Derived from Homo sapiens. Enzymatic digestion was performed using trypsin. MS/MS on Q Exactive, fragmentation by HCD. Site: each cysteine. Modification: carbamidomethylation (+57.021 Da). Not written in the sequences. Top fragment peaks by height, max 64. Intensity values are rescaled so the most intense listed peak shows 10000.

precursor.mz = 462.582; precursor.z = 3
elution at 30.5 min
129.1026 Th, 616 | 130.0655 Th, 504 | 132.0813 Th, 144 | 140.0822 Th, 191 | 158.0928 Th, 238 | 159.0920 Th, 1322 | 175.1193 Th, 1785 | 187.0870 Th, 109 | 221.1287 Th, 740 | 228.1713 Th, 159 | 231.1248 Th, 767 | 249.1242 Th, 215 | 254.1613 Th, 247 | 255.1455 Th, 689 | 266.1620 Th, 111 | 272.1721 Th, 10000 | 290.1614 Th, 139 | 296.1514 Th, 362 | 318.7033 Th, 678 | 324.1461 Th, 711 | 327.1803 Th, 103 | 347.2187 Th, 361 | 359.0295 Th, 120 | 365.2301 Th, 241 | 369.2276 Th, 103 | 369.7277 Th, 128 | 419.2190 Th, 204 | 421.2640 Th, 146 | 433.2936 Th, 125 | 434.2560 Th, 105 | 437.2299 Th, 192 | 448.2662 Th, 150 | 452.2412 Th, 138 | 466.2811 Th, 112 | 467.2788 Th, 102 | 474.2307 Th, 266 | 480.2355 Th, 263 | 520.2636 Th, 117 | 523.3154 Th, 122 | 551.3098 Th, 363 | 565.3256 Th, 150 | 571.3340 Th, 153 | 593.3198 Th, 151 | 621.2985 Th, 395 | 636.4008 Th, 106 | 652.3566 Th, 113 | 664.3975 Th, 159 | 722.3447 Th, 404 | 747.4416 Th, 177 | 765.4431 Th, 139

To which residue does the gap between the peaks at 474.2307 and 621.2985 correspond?
gap=147.0678; residue=phenylalanine (F); residue mass=147.0684

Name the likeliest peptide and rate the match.
#1 VKHWITFSDPR 99%

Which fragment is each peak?
175.1193 = y1; 272.1721 = y2; 474.2307 = y4; 621.2985 = y5; 722.3447 = y6; 228.1713 = b2; 365.2301 = b3; 551.3098 = b4; 664.3975 = b5; 765.4431 = b6; 158.0928 = y1-NH3; 254.1613 = y2-H2O; 255.1455 = y2-NH3; 347.2187 = b3-H2O; 523.3154 = a4; 636.4008 = a5; 221.1287 = int TF-CO; 249.1242 = int TF; 266.1620 = int KH; 296.1514 = int HW-CO; 324.1461 = int HW; 437.2299 = int HWI; 452.2412 = int KHW; 565.3256 = int KHWI; 159.0920 = Imm-W

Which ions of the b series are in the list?
b2, b3, b4, b5 and b6.

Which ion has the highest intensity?
m/z 272.1721, ion y2, the last 2 residues (PR), charge 1+.

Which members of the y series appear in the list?
y1, y2, y4, y5 and y6.